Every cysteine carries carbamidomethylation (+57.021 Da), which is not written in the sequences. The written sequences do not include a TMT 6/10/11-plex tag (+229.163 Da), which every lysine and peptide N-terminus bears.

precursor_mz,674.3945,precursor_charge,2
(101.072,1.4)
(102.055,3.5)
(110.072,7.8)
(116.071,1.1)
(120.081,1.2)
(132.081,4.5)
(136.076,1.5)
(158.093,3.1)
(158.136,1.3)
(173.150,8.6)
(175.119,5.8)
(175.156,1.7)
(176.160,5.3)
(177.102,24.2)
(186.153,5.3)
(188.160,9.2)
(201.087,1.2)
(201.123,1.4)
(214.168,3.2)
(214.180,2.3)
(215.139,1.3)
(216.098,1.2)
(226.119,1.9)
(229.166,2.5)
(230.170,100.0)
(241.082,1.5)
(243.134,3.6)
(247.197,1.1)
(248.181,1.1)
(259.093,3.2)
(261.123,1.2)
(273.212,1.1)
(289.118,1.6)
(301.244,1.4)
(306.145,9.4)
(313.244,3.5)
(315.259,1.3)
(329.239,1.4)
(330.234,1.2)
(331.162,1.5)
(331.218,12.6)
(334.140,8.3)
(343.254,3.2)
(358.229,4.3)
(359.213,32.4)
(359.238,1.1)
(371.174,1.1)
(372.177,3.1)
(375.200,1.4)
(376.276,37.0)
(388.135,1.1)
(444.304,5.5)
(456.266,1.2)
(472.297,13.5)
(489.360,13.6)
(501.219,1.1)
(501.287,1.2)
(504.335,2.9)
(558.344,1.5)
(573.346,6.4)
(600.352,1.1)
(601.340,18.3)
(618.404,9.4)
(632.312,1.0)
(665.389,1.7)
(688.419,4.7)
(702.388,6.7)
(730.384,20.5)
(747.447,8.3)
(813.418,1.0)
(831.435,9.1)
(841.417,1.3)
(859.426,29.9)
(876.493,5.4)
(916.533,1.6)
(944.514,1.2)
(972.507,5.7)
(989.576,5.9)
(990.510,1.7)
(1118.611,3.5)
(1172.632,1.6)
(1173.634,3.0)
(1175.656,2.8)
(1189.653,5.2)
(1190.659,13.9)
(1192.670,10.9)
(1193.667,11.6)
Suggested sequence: ELEEELK (tentative, 45%); or EIEEELK (tentative, 45%); or ELEEEIK (speculative, 5%)
The sequence fits with Ile and with Leu.
Peak assignments (best match):
- 376.276: y_1
- 489.360: y_2
- 618.404: y_3
- 747.447: y_4
- 876.493: y_5
- 989.576: y_6
- 359.213: b_1
- 472.297: b_2
- 601.340: b_3
- 730.384: b_4
- 859.426: b_5
- 972.507: b_6
- 841.417: b_5-H2O
- 331.218: a_1
- 444.304: a_2
- 573.346: a_3
- 702.388: a_4
- 831.435: a_5
- 944.514: a_6
- 665.389: precursor-H2O^2+
- 372.177: int(LEE)
- 388.135: int(EEE)
- 501.219: int(LEEE)
- 102.055: Imm-E
- 230.170: whole tag

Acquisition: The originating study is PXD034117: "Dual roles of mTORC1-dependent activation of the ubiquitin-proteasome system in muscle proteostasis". The sample originates from Mus musculus. Conditions of this sample: material: skeletal muscle. The peptides come from proteins digested with trypsin. MS/MS acquired on Q Exactive HF.